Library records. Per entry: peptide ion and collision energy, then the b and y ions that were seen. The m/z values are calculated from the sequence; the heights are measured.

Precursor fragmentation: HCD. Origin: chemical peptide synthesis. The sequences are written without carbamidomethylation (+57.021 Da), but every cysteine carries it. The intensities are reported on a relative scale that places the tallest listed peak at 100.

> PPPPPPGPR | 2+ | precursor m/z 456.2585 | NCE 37
m/z 175.119; abundance 5; id y1
m/z 195.113; abundance 24; id b2
m/z 213.627; abundance 6; id y4²⁺
m/z 262.153; abundance 36; id y5²⁺
m/z 272.172; abundance 2; id y2
m/z 310.679; abundance 51; id y6²⁺
m/z 329.193; abundance 2; id y3
m/z 359.206; abundance 48; id y7²⁺
m/z 407.732; abundance 14; id y8²⁺
m/z 426.246; abundance 30; id y4
m/z 523.299; abundance 55; id y5
m/z 620.352; abundance 89; id y6
m/z 640.345; abundance 1; id b7
m/z 717.404; abundance 100; id y7
m/z 814.457; abundance 24; id y8

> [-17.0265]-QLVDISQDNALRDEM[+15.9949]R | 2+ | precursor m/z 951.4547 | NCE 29
m/z 175.119; abundance 15; id y1
m/z 322.154; abundance 25; id y2
m/z 324.192; abundance 5; id b3
m/z 439.219; abundance 25; id b4
m/z 451.197; abundance 25; id y3
m/z 510.748; abundance 82; id y8²⁺
m/z 552.303; abundance 9; id b5
m/z 566.224; abundance 6; id y4
m/z 568.262; abundance 3; id y9²⁺
m/z 632.291; abundance 2; id y10²⁺
m/z 639.335; abundance 4; id b6
m/z 675.807; abundance 6; id y11²⁺
m/z 732.349; abundance 100; id y12²⁺
m/z 789.862; abundance 4; id y13²⁺
m/z 839.397; abundance 1; id y14²⁺
m/z 882.420; abundance 1; id b8
m/z 906.446; abundance 4; id y7
m/z 1020.489; abundance 2; id y8
m/z 1067.500; abundance 3; id b10
m/z 1336.686; abundance 4; id b12
m/z 1451.713; abundance 19; id b13
m/z 1580.755; abundance 14; id b14
m/z 1727.791; abundance 2; id b15

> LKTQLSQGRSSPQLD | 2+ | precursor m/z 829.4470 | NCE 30
m/z 242.186; abundance 64; id b2
m/z 247.129; abundance 8; id y2
m/z 343.234; abundance 19; id b3
m/z 471.293; abundance 13; id b4
m/z 472.240; abundance 43; id y4
m/z 559.272; abundance 4; id y5
m/z 584.377; abundance 15; id b5
m/z 593.831; abundance 7; id b11²⁺
m/z 642.357; abundance 10; id b12²⁺
m/z 671.409; abundance 7; id b6
m/z 706.386; abundance 83; id b13²⁺
m/z 708.857; abundance 4; id y13²⁺
m/z 762.928; abundance 60; id b14²⁺
m/z 772.905; abundance 37; id y14²⁺
m/z 799.467; abundance 7; id b7
m/z 802.405; abundance 6; id y7
m/z 859.427; abundance 38; id y8
m/z 987.485; abundance 27; id y9
m/z 1012.590; abundance 6; id b9
m/z 1074.517; abundance 100; id y10
m/z 1099.622; abundance 6; id b10
m/z 1186.654; abundance 39; id b11
m/z 1187.601; abundance 68; id y11
m/z 1315.660; abundance 27; id y12
m/z 1411.765; abundance 4; id b13
m/z 1416.708; abundance 86; id y13

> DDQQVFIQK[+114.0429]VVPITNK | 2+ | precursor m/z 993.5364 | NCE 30
m/z 147.113; abundance 3; id y1
m/z 231.061; abundance 5; id b2
m/z 261.156; abundance 8; id y2
m/z 359.120; abundance 13; id b3
m/z 362.203; abundance 22; id y3
m/z 475.287; abundance 2; id y4
m/z 487.178; abundance 32; id b4
m/z 572.340; abundance 100; id y5
m/z 586.247; abundance 25; id b5
m/z 627.382; abundance 1; id y10²⁺
m/z 671.409; abundance 21; id y6
m/z 700.917; abundance 1; id y11²⁺
m/z 733.315; abundance 14; id b6
m/z 750.451; abundance 1; id y12²⁺
m/z 770.477; abundance 9; id y7
m/z 846.399; abundance 9; id b7
m/z 974.458; abundance 3; id b8
m/z 1012.615; abundance 11; id y8
m/z 1140.674; abundance 15; id y9
m/z 1216.596; abundance 2; id b9
m/z 1253.758; abundance 13; id y10
m/z 1315.664; abundance 2; id b10
m/z 1400.826; abundance 23; id y11
m/z 1414.733; abundance 3; id b11
m/z 1499.894; abundance 6; id y12

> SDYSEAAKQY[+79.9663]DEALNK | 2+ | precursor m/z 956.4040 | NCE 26
m/z 147.113; abundance 9; id y1
m/z 261.156; abundance 48; id y2
m/z 366.130; abundance 6; id b3
m/z 374.240; abundance 19; id y3
m/z 445.277; abundance 19; id y4
m/z 453.162; abundance 2; id b4
m/z 574.320; abundance 24; id y5
m/z 582.204; abundance 7; id b5
m/z 630.287; abundance 2; id y10²⁺
m/z 653.241; abundance 11; id b6
m/z 665.806; abundance 14; id y11²⁺
m/z 669.748; abundance 2; id b11²⁺
m/z 689.346; abundance 3; id y6
m/z 724.278; abundance 14; id b7
m/z 730.327; abundance 9; id y12²⁺
m/z 734.269; abundance 14; id b12²⁺
m/z 769.788; abundance 19; id b13²⁺
m/z 773.843; abundance 22; id y13²⁺
m/z 826.330; abundance 8; id b14²⁺
m/z 852.373; abundance 5; id b8
m/z 855.375; abundance 100; id y14²⁺
m/z 883.351; abundance 5; id b15²⁺
m/z 912.888; abundance 3; id y15²⁺
m/z 932.376; abundance 12; id y7
m/z 980.432; abundance 10; id b9
m/z 1060.435; abundance 15; id y8
m/z 1188.530; abundance 25; id y9
m/z 1223.462; abundance 7; id b10
m/z 1259.567; abundance 20; id y10
m/z 1330.604; abundance 13; id y11
m/z 1338.489; abundance 21; id b11
m/z 1467.531; abundance 14; id b12
m/z 1538.568; abundance 19; id b13
m/z 1651.652; abundance 19; id b14

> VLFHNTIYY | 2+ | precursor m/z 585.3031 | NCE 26
m/z 182.081; abundance 81; id y1
m/z 213.160; abundance 4; id b2
m/z 345.145; abundance 100; id y2
m/z 356.692; abundance 5; id b6²⁺
m/z 413.235; abundance 6; id b7²⁺
m/z 497.287; abundance 5; id b4
m/z 611.330; abundance 6; id b5
m/z 712.378; abundance 37; id b6
m/z 825.462; abundance 97; id b7
m/z 957.446; abundance 7; id y7
m/z 988.525; abundance 43; id b8

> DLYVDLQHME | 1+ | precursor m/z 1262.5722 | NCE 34
m/z 148.060; abundance 3; id y1
m/z 229.118; abundance 25; id b2
m/z 279.101; abundance 13; id y2
m/z 392.182; abundance 61; id b3
m/z 416.160; abundance 100; id y3
m/z 491.250; abundance 27; id b4
m/z 544.218; abundance 13; id y4
m/z 606.277; abundance 36; id b5
m/z 657.302; abundance 15; id y5
m/z 719.361; abundance 25; id b6
m/z 772.329; abundance 15; id y6
m/z 847.420; abundance 7; id b7
m/z 871.398; abundance 7; id y7
m/z 984.479; abundance 21; id b8
m/z 1034.461; abundance 4; id y8
m/z 1115.519; abundance 9; id b9
m/z 1147.545; abundance 3; id y9

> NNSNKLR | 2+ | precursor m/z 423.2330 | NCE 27
m/z 175.119; abundance 40; id y1
m/z 229.093; abundance 31; id b2
m/z 288.203; abundance 41; id y2
m/z 309.190; abundance 15; id y5²⁺
m/z 316.125; abundance 5; id b3
m/z 366.212; abundance 59; id y6²⁺
m/z 416.298; abundance 13; id y3
m/z 430.168; abundance 1; id b4
m/z 530.341; abundance 31; id y4
m/z 558.263; abundance 2; id b5
m/z 617.373; abundance 100; id y5
m/z 671.347; abundance 4; id b6
m/z 731.416; abundance 22; id y6

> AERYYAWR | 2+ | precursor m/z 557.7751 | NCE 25
m/z 175.119; abundance 69; id y1
m/z 201.087; abundance 13; id b2
m/z 357.188; abundance 20; id b3
m/z 361.198; abundance 9; id y2
m/z 432.235; abundance 10; id y3
m/z 457.735; abundance 100; id y6²⁺
m/z 520.251; abundance 6; id b4
m/z 522.257; abundance 6; id y7²⁺
m/z 595.299; abundance 22; id y4
m/z 683.315; abundance 13; id b5
m/z 754.352; abundance 37; id b6
m/z 758.362; abundance 34; id y5
m/z 940.431; abundance 65; id b7

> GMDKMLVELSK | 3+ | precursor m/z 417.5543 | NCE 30
m/z 147.113; abundance 42; id y1
m/z 189.069; abundance 14; id b2
m/z 234.145; abundance 97; id y2
m/z 288.174; abundance 7; id y5²⁺
m/z 304.096; abundance 2; id b3
m/z 347.229; abundance 63; id y3
m/z 432.191; abundance 22; id b4
m/z 474.283; abundance 9; id y8²⁺
m/z 476.271; abundance 100; id y4
m/z 531.797; abundance 18; id y9²⁺
m/z 563.232; abundance 55; id b5
m/z 575.340; abundance 61; id y5
m/z 676.316; abundance 77; id b6
m/z 688.424; abundance 44; id y6
m/z 775.384; abundance 8; id b7
m/z 819.464; abundance 46; id y7

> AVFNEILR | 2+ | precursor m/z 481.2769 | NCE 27
m/z 171.113; abundance 27; id b2
m/z 175.119; abundance 6; id y1
m/z 288.203; abundance 8; id y2
m/z 318.181; abundance 2; id b3
m/z 396.224; abundance 17; id y6²⁺
m/z 401.287; abundance 10; id y3
m/z 445.758; abundance 2; id y7²⁺
m/z 530.330; abundance 16; id y4
m/z 561.267; abundance 1; id b5
m/z 644.373; abundance 35; id y5
m/z 791.441; abundance 100; id y6
m/z 890.509; abundance 2; id y7

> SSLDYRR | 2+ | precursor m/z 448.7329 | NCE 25
m/z 175.071; abundance 57; id b2
m/z 175.119; abundance 100; id y1
m/z 305.159; abundance 33; id y4²⁺
m/z 331.220; abundance 10; id y2
m/z 361.701; abundance 71; id y5²⁺
m/z 403.182; abundance 33; id b4
m/z 405.217; abundance 57; id y6²⁺
m/z 494.283; abundance 48; id y3
m/z 609.310; abundance 38; id y4
m/z 722.347; abundance 71; id b6

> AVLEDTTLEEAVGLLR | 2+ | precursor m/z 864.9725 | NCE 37
m/z 171.113; abundance 81; id b2
m/z 175.119; abundance 38; id y1
m/z 284.197; abundance 29; id b3
m/z 288.203; abundance 14; id y2
m/z 401.287; abundance 8; id y3
m/z 413.239; abundance 4; id b4
m/z 458.309; abundance 49; id y4
m/z 528.266; abundance 4; id b5
m/z 557.377; abundance 23; id y5
m/z 628.414; abundance 52; id y6
m/z 629.314; abundance 2; id b6
m/z 730.362; abundance 2; id b7
m/z 757.457; abundance 61; id y7
m/z 886.499; abundance 100; id y8
m/z 999.583; abundance 75; id y9
m/z 1100.631; abundance 63; id y10
m/z 1201.679; abundance 55; id y11
m/z 1316.706; abundance 62; id y12
m/z 1445.748; abundance 38; id y13
m/z 1558.832; abundance 13; id y14